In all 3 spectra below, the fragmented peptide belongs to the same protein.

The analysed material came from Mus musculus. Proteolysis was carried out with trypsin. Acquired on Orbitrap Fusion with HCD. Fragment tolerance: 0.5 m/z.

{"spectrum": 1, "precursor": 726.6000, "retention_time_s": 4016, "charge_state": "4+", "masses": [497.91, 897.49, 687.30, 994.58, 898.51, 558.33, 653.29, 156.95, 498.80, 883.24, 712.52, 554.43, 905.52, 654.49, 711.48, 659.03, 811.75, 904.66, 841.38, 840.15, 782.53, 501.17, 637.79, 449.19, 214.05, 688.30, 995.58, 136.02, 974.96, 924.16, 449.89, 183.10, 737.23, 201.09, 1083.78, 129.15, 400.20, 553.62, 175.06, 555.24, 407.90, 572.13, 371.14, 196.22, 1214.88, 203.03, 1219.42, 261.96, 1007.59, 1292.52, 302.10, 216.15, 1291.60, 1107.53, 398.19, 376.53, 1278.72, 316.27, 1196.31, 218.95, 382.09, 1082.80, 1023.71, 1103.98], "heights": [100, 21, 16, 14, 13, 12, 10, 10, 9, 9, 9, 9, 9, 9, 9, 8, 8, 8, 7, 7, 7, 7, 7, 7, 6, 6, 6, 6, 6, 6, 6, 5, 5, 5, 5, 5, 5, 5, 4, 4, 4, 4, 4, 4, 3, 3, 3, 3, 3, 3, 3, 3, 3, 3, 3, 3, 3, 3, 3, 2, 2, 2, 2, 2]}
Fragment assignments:
175.06 y1+
501.17 y5+
558.33 y6+
687.30 y7+
897.49 y9+
449.19 y9++
994.58 y10+
497.91 y10++
400.20 b3+
883.24 b8+
1107.53 b10+
554.43 b10++
1291.60 b12+
811.75 b15++
156.95 y1-H2O+
382.09 b3-H2O+
904.66 b17++ or b27-H2O+++
688.30 y7+ M+1
898.51 y9+ M+1
995.58 y10+ M+1
Match: DFHGELALHSLAESDGETPPIEGPGATR (99%)

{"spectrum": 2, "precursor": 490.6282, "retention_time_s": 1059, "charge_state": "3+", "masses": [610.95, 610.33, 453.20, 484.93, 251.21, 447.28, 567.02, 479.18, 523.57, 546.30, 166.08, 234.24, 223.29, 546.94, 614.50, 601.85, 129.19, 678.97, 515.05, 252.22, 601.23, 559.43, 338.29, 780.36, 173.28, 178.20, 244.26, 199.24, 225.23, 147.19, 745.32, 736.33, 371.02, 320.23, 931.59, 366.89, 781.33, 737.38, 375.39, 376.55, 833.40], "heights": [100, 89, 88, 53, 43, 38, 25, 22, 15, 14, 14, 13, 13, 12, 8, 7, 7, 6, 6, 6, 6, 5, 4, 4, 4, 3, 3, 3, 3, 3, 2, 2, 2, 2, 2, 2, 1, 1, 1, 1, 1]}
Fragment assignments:
147.19 y1+
244.26 y2+
523.57 y9++
567.02 y10++
610.33 y11++
678.97 y12++
453.20 y12+++
251.21 b2+
338.29 b3+
129.19 y1-H2O+
223.29 a2+
479.18 y4-H2O+ or b9-NH3++
484.93 precursor-H2O+++
Match: LHSSPPVVRPRPK (99%)

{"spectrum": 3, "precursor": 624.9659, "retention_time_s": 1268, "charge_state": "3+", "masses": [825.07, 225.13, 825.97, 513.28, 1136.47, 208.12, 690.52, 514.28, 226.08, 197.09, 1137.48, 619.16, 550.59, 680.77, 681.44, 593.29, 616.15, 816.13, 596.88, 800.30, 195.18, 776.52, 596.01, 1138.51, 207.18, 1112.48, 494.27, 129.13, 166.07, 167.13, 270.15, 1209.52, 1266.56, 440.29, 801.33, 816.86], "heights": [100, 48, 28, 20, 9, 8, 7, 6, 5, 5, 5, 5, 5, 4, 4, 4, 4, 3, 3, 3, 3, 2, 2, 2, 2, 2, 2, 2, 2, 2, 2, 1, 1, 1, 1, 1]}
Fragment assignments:
513.28 y5+
800.30 y8+
1112.48 y11+
1209.52 y12+
1266.56 y13+
690.52 y14++
776.52 y16++
825.07 y17++
550.59 y17+++
225.13 b2+
494.27 b5+
680.77 b14++
816.13 y17-H2O++
208.12 b2-NH3+
197.09 a2+
619.16 precursor-H2O+++
514.28 y5+ M+1
801.33 y8+ M+1
Match: SHPGDLGPPSKDGDPSGPR (99%)

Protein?
Microtubule-associated serine/threonine-protein kinase 1 (Mast1, Q9R1L5).